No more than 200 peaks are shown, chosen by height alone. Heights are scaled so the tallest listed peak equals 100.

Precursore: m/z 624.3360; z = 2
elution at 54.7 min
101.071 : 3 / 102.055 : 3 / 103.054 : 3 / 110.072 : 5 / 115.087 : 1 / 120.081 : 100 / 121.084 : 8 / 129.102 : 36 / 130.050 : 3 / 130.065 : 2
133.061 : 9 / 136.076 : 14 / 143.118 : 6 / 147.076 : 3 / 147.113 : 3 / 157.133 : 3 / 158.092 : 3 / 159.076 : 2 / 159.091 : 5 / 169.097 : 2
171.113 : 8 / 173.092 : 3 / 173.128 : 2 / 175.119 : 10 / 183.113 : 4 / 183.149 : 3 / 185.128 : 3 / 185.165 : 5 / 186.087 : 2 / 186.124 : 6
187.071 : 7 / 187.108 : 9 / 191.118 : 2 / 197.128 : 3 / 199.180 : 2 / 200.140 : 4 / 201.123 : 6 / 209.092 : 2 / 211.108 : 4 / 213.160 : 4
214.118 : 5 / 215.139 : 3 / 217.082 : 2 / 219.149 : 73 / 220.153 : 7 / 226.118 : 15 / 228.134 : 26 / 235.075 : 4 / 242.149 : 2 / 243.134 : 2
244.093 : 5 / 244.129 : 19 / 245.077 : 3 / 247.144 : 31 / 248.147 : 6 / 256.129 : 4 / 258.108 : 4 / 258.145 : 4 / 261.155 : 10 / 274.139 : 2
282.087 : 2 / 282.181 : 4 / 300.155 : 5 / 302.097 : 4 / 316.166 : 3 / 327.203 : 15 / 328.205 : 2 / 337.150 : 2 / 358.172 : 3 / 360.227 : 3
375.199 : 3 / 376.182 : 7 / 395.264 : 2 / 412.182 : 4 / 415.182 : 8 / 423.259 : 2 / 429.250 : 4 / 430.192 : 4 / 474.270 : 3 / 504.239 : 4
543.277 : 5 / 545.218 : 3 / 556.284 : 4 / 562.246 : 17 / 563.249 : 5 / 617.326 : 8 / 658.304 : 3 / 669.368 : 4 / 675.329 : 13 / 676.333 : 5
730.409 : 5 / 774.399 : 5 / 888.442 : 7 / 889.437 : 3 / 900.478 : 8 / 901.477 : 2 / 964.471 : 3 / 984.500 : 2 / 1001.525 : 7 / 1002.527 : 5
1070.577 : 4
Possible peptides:
#1 FVLNVLGEDKN (confidence 99%)
PTMs: none
Molecular formula: C56H90N14O18
Precursor error: +1.4 ppm
Cleavages seen: 8 of 10
Neutral mass: 1246.657 Da
Order not fixed by the main ion series: F1-V2, G7-E8
Fragment assignments:
* 102.055 = Imm-E
* 120.081 = Imm-F
* 121.084 = Imm-F iso1
* 133.061 = y1
* 143.118 = internal LG-CO
* 159.076 = internal GE-CO
* 171.113 = internal LG
* 185.165 = internal VL-CO
* 186.124 = internal NV-CO
* 187.071 = internal GE
* 200.140 = internal LN-CO
* 213.160 = internal VL
* 214.118 = internal NV
* 217.082 = internal ED-CO
* 219.149 = a2
* 220.153 = a2 iso1
* 228.134 = internal LN
* 244.129 = y2-NH3
* 245.077 = internal ED
* 247.144 = b2
* 248.147 = b2 iso1
* 261.155 = y2
* 300.155 = internal LGE
* 302.097 = internal GED
* 327.203 = internal VLN
* 328.205 = internal VLN iso1
* 358.172 = y3-H2O
* 360.227 = b3
* 376.182 = y3
* 415.182 = internal LGED
* 430.192 = internal GEDK
* 474.270 = b4
* 545.218 = y5-NH3
* 562.246 = y5
* 563.249 = y5 iso1
* 658.304 = y6-NH3
* 675.329 = y6
* 676.333 = y6 iso1
* 774.399 = y7
* 888.442 = y8
* 984.500 = y9-NH3
* 1001.525 = y9
* 1002.527 = y9 iso1

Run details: Species of origin: Synechococcus elongatus PCC 7942 = FACHB-805. Sample conditions: strain: PCC 7942; material: isolated thylakoid membranes; genotype: wild type; medium: BG11; treatment: growth light (40 µmol photons m-2 s-1); time: 14 days. The proteins had been digested by trypsin. What were the spectra measured on? Q Exactive.